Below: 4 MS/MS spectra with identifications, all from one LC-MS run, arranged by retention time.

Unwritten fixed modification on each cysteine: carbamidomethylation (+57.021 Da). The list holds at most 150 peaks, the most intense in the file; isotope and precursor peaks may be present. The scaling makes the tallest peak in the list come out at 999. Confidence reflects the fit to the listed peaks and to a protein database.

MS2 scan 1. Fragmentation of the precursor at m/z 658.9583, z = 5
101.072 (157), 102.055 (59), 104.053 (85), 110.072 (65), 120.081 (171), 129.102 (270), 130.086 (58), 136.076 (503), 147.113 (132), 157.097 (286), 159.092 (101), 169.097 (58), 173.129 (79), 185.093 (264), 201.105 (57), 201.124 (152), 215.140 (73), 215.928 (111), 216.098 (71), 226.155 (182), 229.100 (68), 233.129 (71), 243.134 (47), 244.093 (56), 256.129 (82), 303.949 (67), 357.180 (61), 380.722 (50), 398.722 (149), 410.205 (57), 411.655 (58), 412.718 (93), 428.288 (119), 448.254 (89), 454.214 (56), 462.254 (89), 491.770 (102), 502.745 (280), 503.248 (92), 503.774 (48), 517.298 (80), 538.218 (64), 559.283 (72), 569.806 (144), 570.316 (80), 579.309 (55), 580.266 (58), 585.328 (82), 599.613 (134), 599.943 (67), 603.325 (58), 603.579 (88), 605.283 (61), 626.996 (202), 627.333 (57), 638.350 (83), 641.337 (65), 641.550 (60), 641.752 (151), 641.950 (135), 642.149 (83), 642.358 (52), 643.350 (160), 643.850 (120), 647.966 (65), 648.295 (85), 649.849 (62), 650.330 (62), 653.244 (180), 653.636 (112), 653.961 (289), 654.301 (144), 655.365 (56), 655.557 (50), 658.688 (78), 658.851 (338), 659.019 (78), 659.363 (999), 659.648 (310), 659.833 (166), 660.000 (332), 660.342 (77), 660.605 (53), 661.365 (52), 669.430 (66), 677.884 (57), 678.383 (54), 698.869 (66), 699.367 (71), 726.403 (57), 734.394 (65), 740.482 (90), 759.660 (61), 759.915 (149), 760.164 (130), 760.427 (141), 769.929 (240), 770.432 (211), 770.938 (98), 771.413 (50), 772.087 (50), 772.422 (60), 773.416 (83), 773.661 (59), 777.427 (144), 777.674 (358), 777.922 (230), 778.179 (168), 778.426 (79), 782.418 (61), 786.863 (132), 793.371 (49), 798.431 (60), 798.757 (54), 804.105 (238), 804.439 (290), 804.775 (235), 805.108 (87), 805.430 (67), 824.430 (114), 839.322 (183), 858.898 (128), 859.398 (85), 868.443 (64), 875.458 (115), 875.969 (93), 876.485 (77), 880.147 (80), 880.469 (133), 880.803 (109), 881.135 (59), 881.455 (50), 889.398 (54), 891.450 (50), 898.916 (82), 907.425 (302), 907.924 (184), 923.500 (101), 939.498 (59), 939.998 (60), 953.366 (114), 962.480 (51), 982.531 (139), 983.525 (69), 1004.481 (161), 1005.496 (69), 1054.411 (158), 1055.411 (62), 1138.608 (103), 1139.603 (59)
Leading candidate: SPATAPKPMPPRPPLPNQQFGVSLQHLQEK
Match probability: 90%
Alternative assignments: -
Theoretical neutral mass: 3289.7394 Da
Bonds covered: 14 of 29
Protein: Rho GTPase-activating protein 1 (Arhgap1, Q5FWK3)
Labelled peaks: imm. Q 101.072, imm. E 102.055, imm. M 104.053, imm. H 110.072, imm. F 120.081, y1-H2O 129.102, y1-NH3 130.086, y1 147.113, a2 157.097, b2 185.093, b3 256.129, b4 357.180, b5-H2O 410.205, y7²⁺ 448.254, y8²⁺ 491.770, y4 517.298, internal PMPPR 579.309, y29⁵⁺ 641.550, y29⁵⁺ iso1 641.752, y29⁵⁺ iso2 641.950, y29⁵⁺ iso3 642.149, y11²⁺ 643.350, y11²⁺ iso1 643.850, precursor-NH3⁵⁺ 655.557, y12-NH3²⁺ 698.869, y12-NH3²⁺ iso1 699.367, b15²⁺ 769.929, b15²⁺ iso1 770.432, b15²⁺ iso2 770.938, y13²⁺ 771.413, y6 782.418, y21³⁺ 804.105, y21³⁺ iso1 804.439, y21³⁺ iso2 804.775, y21³⁺ iso3 805.108, y15-NH3²⁺ 868.443, b9 881.455, b18²⁺ 939.498, b18²⁺ iso1 939.998, y8 982.531, y8 iso1 983.525
Likely also present: YPIEHGIITNWDDM(+15.99)EK (3+), giving b4 503.248, y4 538.218, y5 653.244, y6 839.322, b8 923.500, y7 953.366, y8 1054.411

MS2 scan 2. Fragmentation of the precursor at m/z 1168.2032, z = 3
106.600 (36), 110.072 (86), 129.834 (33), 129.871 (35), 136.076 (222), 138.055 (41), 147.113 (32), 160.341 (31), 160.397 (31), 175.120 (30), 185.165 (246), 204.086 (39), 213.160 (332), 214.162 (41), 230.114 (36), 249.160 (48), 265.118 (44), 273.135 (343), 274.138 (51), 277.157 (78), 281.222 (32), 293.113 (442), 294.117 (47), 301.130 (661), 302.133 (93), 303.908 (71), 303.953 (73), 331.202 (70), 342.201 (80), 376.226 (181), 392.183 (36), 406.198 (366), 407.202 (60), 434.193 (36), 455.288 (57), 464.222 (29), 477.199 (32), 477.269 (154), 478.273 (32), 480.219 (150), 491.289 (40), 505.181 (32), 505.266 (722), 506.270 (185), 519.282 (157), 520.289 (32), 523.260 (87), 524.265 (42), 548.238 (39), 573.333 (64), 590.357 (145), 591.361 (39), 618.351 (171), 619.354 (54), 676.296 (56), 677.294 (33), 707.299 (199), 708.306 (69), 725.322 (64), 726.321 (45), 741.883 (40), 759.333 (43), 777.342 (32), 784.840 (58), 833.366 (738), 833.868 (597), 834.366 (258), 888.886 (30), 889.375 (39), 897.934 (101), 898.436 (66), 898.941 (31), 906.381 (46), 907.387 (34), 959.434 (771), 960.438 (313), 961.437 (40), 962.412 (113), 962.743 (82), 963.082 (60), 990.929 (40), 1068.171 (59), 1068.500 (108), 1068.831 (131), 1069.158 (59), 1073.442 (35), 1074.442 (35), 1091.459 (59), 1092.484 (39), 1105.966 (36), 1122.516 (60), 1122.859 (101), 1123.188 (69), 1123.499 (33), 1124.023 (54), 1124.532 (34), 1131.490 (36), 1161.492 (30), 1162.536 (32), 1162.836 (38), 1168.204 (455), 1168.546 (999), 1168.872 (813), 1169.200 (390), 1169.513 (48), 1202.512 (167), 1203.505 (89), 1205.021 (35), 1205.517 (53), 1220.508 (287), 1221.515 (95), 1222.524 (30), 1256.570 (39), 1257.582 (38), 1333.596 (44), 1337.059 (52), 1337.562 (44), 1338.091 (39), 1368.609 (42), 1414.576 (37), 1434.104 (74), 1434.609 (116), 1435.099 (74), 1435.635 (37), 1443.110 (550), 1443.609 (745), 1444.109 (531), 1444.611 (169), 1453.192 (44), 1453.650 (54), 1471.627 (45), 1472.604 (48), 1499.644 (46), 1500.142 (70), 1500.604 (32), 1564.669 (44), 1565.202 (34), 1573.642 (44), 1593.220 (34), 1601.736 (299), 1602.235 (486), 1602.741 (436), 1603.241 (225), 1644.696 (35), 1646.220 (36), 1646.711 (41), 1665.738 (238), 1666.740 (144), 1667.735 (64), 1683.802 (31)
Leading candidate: VLYEIPDTYAQTEGGAEPPGPDAGDPHSDFNSR
Match probability: 90%
Alternative assignments: -
Theoretical neutral mass: 3501.5597 Da
Bonds covered: 15 of 32
Protein: Proline-rich protein 15-like protein (Prr15l, Q8JZM2)
Labelled peaks: imm. H 110.072, imm. Y 136.076, y1 175.120, a2 185.165, b2 213.160, b2 iso1 214.162, internal QT 230.114, internal LY-CO 249.160, internal TY 265.118, internal LY 277.157, internal YE 293.113, internal YE iso1 294.117, b3 376.226, internal LYE 406.198, internal LYE iso1 407.202, internal PDTY 477.199, a4 477.269, a4 iso1 478.273, y8²⁺ 480.219, b4 505.266, b4 iso1 506.270, internal LYEI 519.282, internal LYEI iso1 520.289, y4 523.260, y4 iso1 524.265, internal PDTYA 548.238, a5 590.357, a5 iso1 591.361, b5 618.351, b5 iso1 619.354, internal PDTYAQ 676.296, internal PDTYAQ iso1 677.294, y6-H2O 707.299, y6-H2O iso1 708.306, y6 725.322, y6 iso1 726.321, y15²⁺ 784.840, y16²⁺ 833.366, y16²⁺ iso1 833.868, y16²⁺ iso2 834.366, y17-H2O²⁺ 888.886, y17-NH3²⁺ 889.375, y8 959.434, y8 iso1 960.438, y8 iso2 961.437, y10 1131.490, precursor-NH3³⁺ 1162.536, y11 1202.512, y26²⁺ 1337.059, y26²⁺ iso1 1337.562, y13 1414.576, y28-H2O²⁺ 1434.104, y28-H2O²⁺ iso1 1434.609, y28-H2O²⁺ iso2 1435.099, y28²⁺ 1443.110, y28²⁺ iso1 1443.609, y28²⁺ iso2 1444.109, y28²⁺ iso3 1444.611, y14 1471.627, y29²⁺ 1499.644, y29²⁺ iso1 1500.142, y16 1665.738, y16 iso1 1666.740, y16 iso2 1667.735

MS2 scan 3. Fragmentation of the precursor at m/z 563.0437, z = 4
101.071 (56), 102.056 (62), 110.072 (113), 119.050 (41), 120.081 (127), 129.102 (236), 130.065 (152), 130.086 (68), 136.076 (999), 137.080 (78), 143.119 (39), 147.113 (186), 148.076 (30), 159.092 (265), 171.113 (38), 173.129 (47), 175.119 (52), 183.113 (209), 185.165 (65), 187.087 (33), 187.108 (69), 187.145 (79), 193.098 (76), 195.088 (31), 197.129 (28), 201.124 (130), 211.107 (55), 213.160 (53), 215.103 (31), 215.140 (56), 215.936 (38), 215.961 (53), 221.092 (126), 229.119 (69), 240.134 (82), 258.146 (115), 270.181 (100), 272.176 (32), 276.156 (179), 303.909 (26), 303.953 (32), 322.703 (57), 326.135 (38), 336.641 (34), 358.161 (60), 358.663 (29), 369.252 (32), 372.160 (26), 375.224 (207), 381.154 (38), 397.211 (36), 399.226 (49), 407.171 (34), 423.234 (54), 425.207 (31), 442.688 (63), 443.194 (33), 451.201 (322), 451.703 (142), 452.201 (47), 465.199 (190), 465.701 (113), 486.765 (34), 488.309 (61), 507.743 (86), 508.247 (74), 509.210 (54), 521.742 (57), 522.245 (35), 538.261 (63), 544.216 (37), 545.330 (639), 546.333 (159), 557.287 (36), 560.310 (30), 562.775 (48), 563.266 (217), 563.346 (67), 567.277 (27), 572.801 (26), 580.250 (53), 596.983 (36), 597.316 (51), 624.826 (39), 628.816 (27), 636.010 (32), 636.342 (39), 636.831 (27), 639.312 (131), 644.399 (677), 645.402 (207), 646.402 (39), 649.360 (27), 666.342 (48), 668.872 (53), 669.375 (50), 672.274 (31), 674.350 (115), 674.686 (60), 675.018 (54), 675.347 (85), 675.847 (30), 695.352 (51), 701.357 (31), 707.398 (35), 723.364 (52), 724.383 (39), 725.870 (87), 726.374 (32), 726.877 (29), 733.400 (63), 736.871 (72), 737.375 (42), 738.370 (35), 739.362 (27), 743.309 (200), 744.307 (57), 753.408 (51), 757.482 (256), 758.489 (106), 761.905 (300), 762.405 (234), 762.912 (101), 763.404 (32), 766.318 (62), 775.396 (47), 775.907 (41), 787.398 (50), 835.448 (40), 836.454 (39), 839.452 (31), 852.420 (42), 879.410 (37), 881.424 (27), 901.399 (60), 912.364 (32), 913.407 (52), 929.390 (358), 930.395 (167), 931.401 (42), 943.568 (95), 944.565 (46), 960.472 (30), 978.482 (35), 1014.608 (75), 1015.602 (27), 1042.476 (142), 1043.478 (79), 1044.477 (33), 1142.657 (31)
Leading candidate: EVDVEKVTTFEHQYVNAIK
Match probability: 99%
Alternative assignments: -
Theoretical neutral mass: 2248.1376 Da
Bonds covered: 9 of 18
Protein: Guanine nucleotide-binding protein subunit alpha-11 (Gna11, P21278)
Labelled peaks: imm. Q 101.071, a1 102.056, imm. H 110.072, imm. F 120.081, y1-H2O 129.102, y1-NH3 130.086, imm. Y 136.076, imm. Y iso1 137.080, y1 147.113, a2 201.124, b2-H2O 211.107, b2 229.119, b3-H2O 326.135, b4-H2O 425.207, y8²⁺ 486.765, y10²⁺ 624.826, y16³⁺ 636.010, y16³⁺ iso1 636.342, b11²⁺ 639.312, y11-H2O²⁺ 666.342, y17³⁺ 674.350, y17³⁺ iso1 674.686, y17³⁺ iso2 675.018, y17³⁺ iso3 675.347, y6 707.398, y12²⁺ 725.870, y12²⁺ iso1 726.374, y12²⁺ iso2 726.877, y13²⁺ 775.396, y14²⁺ 839.452
Likely also present: YGEGHQAWIVGIVEK (3+), giving b2 221.092, y2 276.156, y3 375.224, y4 488.309, b5 544.216, y5 545.330, y6 644.399, b6 672.274, b7 743.309, y7 757.482, b8 929.390, y8 943.568, b9 1042.476, y10 1142.657

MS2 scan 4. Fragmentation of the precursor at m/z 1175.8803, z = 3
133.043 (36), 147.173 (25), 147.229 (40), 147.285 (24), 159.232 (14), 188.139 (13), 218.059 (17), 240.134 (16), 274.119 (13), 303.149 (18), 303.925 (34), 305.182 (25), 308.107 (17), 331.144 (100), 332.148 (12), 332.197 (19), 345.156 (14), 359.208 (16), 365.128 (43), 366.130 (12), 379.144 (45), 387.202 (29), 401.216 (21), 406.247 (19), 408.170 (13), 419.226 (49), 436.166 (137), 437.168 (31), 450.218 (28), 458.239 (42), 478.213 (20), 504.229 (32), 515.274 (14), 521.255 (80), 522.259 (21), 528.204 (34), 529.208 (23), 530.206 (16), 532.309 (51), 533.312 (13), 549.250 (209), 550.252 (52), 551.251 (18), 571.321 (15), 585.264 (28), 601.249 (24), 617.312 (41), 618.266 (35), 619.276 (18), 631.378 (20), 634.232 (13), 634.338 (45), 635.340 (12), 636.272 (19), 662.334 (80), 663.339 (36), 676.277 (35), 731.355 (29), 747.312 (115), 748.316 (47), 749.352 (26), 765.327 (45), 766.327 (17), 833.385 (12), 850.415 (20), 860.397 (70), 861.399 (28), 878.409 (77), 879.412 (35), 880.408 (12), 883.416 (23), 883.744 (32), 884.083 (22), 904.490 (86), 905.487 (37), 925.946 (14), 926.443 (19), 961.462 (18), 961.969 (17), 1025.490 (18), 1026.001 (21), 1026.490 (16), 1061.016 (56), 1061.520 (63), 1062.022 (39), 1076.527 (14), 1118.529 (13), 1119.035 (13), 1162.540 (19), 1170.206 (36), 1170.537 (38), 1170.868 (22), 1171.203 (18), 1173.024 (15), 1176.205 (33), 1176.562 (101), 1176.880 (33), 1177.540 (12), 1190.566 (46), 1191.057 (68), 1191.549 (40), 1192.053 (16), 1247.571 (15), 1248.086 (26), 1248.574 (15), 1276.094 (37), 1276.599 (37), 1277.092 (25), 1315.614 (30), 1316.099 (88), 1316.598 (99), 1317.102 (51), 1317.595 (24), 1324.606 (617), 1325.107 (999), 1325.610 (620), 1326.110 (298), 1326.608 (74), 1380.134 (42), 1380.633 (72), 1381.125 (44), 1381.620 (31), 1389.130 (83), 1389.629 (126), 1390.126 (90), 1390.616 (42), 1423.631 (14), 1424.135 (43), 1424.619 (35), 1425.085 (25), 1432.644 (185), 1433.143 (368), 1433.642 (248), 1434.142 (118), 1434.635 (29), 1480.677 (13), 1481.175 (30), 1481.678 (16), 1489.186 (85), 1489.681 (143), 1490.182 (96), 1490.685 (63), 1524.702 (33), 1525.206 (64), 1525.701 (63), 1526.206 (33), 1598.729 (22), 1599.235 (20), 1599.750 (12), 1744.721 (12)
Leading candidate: IGCFALSEPGNGSDAGAASTTAREEGDSWVLNGTK
Match probability: 99%
Alternative assignments: -
Theoretical neutral mass: 3524.6114 Da
Bonds covered: 20 of 34
Protein: Short-chain specific acyl-CoA dehydrogenase, mitochondrial (Acads, Q07417)
Labelled peaks: imm. C(cam) 133.043, internal GC 218.059, internal SW 274.119, a3 303.149, y3 305.182, internal CF 308.107, b3 331.144, b3 iso1 332.148, internal FAL 332.197, internal GCF 365.128, internal GCF iso1 366.130, internal CFA 379.144, y4-H2O 401.216, y4 419.226, internal GCFA 436.166, internal GCFA iso1 437.168, a4 450.218, internal TARE 458.239, b4 478.213, a5 521.255, a5 iso1 522.259, internal PGNGSD 528.204, internal PGNGSD iso1 529.208, y5 532.309, y5 iso1 533.312, b5 549.250, b5 iso1 550.252, b5 iso2 551.251, y6 631.378, a6 634.338, a6 iso1 635.340, b6 662.334, b6 iso1 663.339, b7-H2O 731.355, a8 850.415, b8-H2O 860.397, b8-H2O iso1 861.399, b8 878.409, b8 iso1 879.412, b8 iso2 880.408, y8 904.490, y8 iso1 905.487, y17²⁺ 925.946, y17²⁺ iso1 926.443, y18²⁺ 961.462, y18²⁺ iso1 961.969, y20²⁺ 1025.490, y20²⁺ iso1 1026.001, y21²⁺ 1061.016, y21²⁺ iso1 1061.520, y21²⁺ iso2 1062.022, y10 1076.527, y22²⁺ 1118.529, y22²⁺ iso1 1119.035, precursor-NH3³⁺ 1170.206, precursor-NH3³⁺ iso1 1170.537, precursor-NH3³⁺ iso2 1170.868, precursor-NH3³⁺ iso3 1171.203, y24²⁺ 1190.566, y24²⁺ iso1 1191.057, y24²⁺ iso2 1191.549, y24²⁺ iso3 1192.053, y25²⁺ 1247.571, y26²⁺ 1276.094, y26²⁺ iso1 1276.599, y26²⁺ iso2 1277.092, y27-H2O²⁺ 1315.614, y27-NH3²⁺ 1316.099, y27-NH3²⁺ iso1 1316.598, y27-NH3²⁺ iso2 1317.102, y27-NH3²⁺ iso3 1317.595, y27²⁺ 1324.606, y27²⁺ iso1 1325.107, y27²⁺ iso2 1325.610, y27²⁺ iso3 1326.110, y28-H2O²⁺ 1380.134, y28-H2O²⁺ iso1 1380.633, y28-H2O²⁺ iso2 1381.125, y28-H2O²⁺ iso3 1381.620, y28²⁺ 1389.130, y28²⁺ iso1 1389.629, y28²⁺ iso2 1390.126, y28²⁺ iso3 1390.616, y29-H2O²⁺ 1423.631, y29-NH3²⁺ 1424.135, y29²⁺ 1432.644, y29²⁺ iso1 1433.143, y29²⁺ iso2 1433.642, y29²⁺ iso3 1434.142, y30-NH3²⁺ 1480.677, y30-NH3²⁺ iso1 1481.175, y30-NH3²⁺ iso2 1481.678, y30²⁺ 1489.186, y30²⁺ iso1 1489.681, y30²⁺ iso2 1490.182, y30²⁺ iso3 1490.685, y31²⁺ 1524.702, y31²⁺ iso1 1525.206, y31²⁺ iso2 1525.701, y31²⁺ iso3 1526.206

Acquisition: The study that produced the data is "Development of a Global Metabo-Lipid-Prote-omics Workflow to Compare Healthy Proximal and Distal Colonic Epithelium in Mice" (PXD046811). The sample under study is from Mus musculus. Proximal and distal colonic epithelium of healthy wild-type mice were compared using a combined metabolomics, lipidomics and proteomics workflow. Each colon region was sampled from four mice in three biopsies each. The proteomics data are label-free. Sample conditions: genotype: wild type; health: healthy. Proteolysis: trypsin. Which instrument and fragmentation? Q Exactive HF-X and HCD.